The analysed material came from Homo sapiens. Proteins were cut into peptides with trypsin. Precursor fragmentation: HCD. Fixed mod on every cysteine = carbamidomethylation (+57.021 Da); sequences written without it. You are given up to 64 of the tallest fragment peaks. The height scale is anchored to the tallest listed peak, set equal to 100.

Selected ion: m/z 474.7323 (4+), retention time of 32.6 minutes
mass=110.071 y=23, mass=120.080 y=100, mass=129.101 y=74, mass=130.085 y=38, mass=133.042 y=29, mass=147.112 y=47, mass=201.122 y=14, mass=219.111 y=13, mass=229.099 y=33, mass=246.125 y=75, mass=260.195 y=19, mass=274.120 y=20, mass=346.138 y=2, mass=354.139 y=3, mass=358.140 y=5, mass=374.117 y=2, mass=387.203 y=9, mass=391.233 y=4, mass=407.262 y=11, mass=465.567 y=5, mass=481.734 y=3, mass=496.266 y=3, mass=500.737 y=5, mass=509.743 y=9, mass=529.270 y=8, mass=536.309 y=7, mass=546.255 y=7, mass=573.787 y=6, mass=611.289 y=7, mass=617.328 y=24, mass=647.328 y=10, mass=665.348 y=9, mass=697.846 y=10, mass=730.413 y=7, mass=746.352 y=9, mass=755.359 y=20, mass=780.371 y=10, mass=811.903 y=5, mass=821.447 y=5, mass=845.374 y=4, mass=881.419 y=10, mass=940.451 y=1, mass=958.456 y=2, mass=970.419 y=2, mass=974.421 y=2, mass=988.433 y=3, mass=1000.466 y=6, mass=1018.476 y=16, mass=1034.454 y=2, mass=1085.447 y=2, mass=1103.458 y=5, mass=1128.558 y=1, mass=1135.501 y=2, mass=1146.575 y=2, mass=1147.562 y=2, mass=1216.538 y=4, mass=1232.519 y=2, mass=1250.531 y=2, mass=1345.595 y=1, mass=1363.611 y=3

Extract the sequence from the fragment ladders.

Charge 4+ and m/z 474.7323 put the neutral mass of the precursor at 1894.900 Da.

The y series is read from the C-terminus and starts from water plus a proton (19.018):
y1 147.112: +128.094 = K
y2 260.195: +113.083 = L/I
y3 407.262: +147.067 = F
y4 536.309: +129.047 = E
y5 665.348: +129.039 = E
y6 780.371: +115.023 = D
y7 881.419: +101.048 = T
y8 1018.476: +137.057 = H
y9 1146.575: +128.099 = K
Final y -> MH+: 749.33 = a stretch of undetermined residues

b series from the N-terminal end, starting value H+ (1.007):
b2 274.120: +273.113 = a gap, perhaps C(+57.02) + L/I, or S + W
b3 387.203: +113.083 = L/I

Across the two ladders, b 387.203 to the complement of y 1146.575: 363.14 = a stretch of undetermined residues

Sequence with mass gaps: [273.113]L[363.14]KHTDEEFLK. Leu and Ile weigh the same, so both are written L.

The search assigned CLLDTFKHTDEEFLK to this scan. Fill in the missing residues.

C[+57.0215]L weighs 273.115, for the gap of 273.113.
DTF weighs 363.143, for the gap of 363.14.
The peptide's calculated mass is 1894.914 Da.

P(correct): 0.99
Explained peaks: 120.080 Imm-F; 246.125 a2; 129.101 y1-H2O; 147.112 y1; 130.085 y1-NH3; 133.042 a1; 110.071 Imm-H; 274.120 b2; 755.359 y12++; 260.195 y2; 1018.476 y8; 407.262 y3; 881.419 y7; 780.371 y6; 647.328 y10++; 697.846 y11++; 665.348 y5; 746.352 y12-H2O++; 387.203 b3; 509.743 y8++; 536.309 y4; 1000.466 y8-H2O; 573.787 y9++; 811.903 y13++; 500.737 y8-H2O++; 465.567 y11+++; 354.139 int. HTD; 1146.575 y9; 374.117 int. DEE; 1128.558 y9-H2O